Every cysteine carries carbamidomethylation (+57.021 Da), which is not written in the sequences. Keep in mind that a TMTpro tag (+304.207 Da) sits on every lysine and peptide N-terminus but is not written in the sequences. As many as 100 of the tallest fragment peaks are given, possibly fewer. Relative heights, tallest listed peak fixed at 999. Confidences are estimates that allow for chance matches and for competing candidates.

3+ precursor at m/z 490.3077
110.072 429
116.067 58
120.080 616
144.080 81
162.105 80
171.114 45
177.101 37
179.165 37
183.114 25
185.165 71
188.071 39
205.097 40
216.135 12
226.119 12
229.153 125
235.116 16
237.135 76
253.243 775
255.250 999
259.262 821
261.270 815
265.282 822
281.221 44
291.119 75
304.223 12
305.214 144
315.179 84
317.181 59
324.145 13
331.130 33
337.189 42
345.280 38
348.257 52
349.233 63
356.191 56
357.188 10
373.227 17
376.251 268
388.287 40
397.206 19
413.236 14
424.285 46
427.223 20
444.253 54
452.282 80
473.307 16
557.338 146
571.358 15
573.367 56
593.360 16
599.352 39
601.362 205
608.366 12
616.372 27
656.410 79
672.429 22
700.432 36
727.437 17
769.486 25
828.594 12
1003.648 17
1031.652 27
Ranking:
1. APQVLVLAPTR (prob. 90%)
Molecular formula: C61[13C]7H118N16[15N]2O17
Monoisotopic mass: 1467.9098 Da
Share of listed intensity explained: 14%
Cleavages seen: 7 of 10
Order taken from the database: A8-R11
Labelled peaks:
ion	m/z
cleaved tag	305.21
a1	348.26
y3-NH3	356.19
b1	376.25
y4-NH3	427.22
y4	444.25
b2	473.31
y5	557.34
a3	573.37
b3	601.36
y6	656.41
b4	700.43
y7	769.49

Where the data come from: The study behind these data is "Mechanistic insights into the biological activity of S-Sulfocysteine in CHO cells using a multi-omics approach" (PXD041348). The biological source of the sample is Cricetulus griseus. Conditions of this sample: run type: fraction series; strain: CHO-K1 GS; material: cells; extract: tryptic peptides, high pH reversed-phase fraction; fraction: fraction 4. The sample was digested using trypsin. The spectra were recorded on timsTOF Pro.